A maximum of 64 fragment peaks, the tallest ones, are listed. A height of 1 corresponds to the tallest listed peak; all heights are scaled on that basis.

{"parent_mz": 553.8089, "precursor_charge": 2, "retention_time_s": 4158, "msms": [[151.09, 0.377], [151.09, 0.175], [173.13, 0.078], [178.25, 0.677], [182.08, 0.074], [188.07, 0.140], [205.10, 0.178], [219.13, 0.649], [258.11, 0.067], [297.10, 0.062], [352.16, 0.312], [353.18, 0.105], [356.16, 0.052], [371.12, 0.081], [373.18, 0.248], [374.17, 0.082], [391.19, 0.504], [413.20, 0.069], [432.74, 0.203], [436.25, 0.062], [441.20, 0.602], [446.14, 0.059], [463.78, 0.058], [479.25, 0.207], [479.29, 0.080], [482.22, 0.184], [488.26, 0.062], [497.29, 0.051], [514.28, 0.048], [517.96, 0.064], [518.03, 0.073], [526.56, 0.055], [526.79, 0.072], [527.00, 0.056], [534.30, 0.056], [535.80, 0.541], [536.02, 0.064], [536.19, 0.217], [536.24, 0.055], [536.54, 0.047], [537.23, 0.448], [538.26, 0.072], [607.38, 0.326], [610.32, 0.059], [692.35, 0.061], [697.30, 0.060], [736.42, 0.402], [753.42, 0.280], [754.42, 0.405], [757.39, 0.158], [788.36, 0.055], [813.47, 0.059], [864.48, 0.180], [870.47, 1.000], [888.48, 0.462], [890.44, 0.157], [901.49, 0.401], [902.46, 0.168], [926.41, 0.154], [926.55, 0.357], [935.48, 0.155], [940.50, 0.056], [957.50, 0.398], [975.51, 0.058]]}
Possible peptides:
1. ELQEKFLSL 0.99
Monoisotopic mass: 1105.6019 Da
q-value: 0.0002
Source protein: Centromere protein F (CENPF, P49454)
Location: 1406-1414
Species: Homo sapiens
Neutral mass: 1105.603 Da
Peaks accounted for: {"219.13": "y2", "353.18": "b3-H2O", "432.74": "y7^2", "479.25": "b8-H2O^2", "479.29": "y4", "482.22": "b4-H2O", "488.26": "b8^2", "607.38": "y5", "610.32": "b5-H2O", "736.42": "y6", "757.39": "b6-H2O", "864.48": "y7", "870.47": "b7-H2O", "888.48": "b7", "957.50": "b8-H2O", "975.51": "b8"}

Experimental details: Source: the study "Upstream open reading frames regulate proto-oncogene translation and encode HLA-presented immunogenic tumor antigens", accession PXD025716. The specimen is from Homo sapiens. Recorded for this sample: material: CD34-enriched hematopoietic progenitor cells from mobilized blood; clinical group: benign (no hematological malignancy); extract: HLA class I peptides (W6/32 immunoaffinity); method: nano-LC-MS/MS, Orbitrap Fusion Lumos, CID, positive. Was there a digestion step? No, the peptides were measured without protease treatment. Precursors were fragmented using CID.